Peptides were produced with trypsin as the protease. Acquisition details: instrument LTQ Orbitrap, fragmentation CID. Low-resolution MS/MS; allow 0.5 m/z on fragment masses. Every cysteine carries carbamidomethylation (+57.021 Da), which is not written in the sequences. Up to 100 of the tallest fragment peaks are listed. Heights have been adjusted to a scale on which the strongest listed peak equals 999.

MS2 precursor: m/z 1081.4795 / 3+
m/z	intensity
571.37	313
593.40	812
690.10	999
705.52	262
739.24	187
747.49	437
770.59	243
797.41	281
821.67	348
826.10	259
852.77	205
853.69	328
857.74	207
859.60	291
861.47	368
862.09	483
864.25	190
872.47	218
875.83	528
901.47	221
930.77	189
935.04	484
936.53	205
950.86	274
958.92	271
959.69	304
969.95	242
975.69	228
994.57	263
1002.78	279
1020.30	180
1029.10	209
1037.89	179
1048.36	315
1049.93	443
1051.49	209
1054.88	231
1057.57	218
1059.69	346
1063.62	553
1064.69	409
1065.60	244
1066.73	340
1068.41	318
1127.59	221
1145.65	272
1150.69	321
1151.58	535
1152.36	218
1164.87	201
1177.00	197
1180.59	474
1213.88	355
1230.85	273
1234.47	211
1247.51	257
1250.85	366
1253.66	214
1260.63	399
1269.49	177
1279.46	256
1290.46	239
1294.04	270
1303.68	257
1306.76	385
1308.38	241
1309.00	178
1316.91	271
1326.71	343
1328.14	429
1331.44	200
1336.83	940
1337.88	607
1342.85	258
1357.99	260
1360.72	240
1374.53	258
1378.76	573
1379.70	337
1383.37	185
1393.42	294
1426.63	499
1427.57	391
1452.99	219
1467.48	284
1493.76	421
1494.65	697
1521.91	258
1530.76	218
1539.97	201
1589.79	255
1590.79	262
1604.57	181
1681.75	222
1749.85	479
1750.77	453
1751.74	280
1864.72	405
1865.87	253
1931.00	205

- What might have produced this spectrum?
  SLQEIGDTDDNWFEVDPTDDEDLPTTFK
Conf.: secure
Alternative assignments: n/a

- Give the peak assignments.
  571.37 = b5; 593.40 = y5; 690.10 = y12++; 747.49 = y13++; 821.67 = y7; 826.10 = b14++; 861.47 = y15++; 875.83 = b15++; 935.04 = y16++; 1065.60 = y9; 1180.59 = y10; 1250.85 = y21++; 1308.38 = y22++; 1336.83 = y23++; 1360.72 = y12-H2O; 1374.53 = b12 or b24++; 1378.76 = y12; 1379.70 = y12 13C; 1393.42 = y24++; 1493.76 = y13; 1521.91 = y26++; 1749.85 = b15; 1750.77 = b15 13C; 1864.72 = b16; 1865.87 = b16 13C

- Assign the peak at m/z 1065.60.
  m/z 1065.60 is labelled y9, which refers to the last 9 residues (DEDLPTTFK), charge 1+.

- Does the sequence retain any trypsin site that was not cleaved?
  No.

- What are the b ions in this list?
  b5, b14, b15 and b16.